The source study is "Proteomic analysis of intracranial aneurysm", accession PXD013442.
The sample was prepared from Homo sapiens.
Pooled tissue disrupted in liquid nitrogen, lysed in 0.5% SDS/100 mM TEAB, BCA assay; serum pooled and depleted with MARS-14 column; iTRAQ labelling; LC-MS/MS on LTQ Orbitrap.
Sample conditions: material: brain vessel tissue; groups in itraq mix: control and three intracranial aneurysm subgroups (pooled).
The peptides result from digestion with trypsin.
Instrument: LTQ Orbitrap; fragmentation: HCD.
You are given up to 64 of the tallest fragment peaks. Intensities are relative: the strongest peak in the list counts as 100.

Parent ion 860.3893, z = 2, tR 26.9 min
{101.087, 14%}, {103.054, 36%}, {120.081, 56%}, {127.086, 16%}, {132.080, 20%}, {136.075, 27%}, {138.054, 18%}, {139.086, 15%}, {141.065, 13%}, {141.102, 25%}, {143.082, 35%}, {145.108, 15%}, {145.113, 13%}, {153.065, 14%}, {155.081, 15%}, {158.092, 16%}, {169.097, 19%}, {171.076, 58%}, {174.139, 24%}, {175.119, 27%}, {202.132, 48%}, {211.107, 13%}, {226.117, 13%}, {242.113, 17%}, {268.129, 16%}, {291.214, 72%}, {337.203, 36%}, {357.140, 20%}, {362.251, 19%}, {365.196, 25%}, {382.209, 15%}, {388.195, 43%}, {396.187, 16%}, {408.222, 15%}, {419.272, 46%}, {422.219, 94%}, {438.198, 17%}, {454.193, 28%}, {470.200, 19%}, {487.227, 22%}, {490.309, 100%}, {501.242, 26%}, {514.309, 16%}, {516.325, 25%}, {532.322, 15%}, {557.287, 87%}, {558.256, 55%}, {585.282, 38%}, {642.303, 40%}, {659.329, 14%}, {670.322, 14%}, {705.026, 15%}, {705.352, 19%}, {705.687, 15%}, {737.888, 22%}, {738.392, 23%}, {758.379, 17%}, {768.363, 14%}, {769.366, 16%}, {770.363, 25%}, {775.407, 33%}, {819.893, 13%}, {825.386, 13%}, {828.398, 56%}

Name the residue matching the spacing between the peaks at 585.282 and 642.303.
That is a gap of 57.021, so it matches glycine (G) (residue mass 57.021).

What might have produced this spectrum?
[+144.1021]-GYGYGQGAGTLNM[+15.9949]DR
Confidence: firm

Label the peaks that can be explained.
136.075 is immonium Y, 158.092 is y1-NH3, 174.139 is a1, 175.119 is y1, 202.132 is b1, 337.203 is a2, 365.196 is b2, 422.219 is b3, 487.227 is y4-CH4SO, 557.287 is a4, 585.282 is b4, 642.303 is b5, 758.379 is y7-CH4SO, 770.363 is b6, 828.398 is prec-CH4SO^2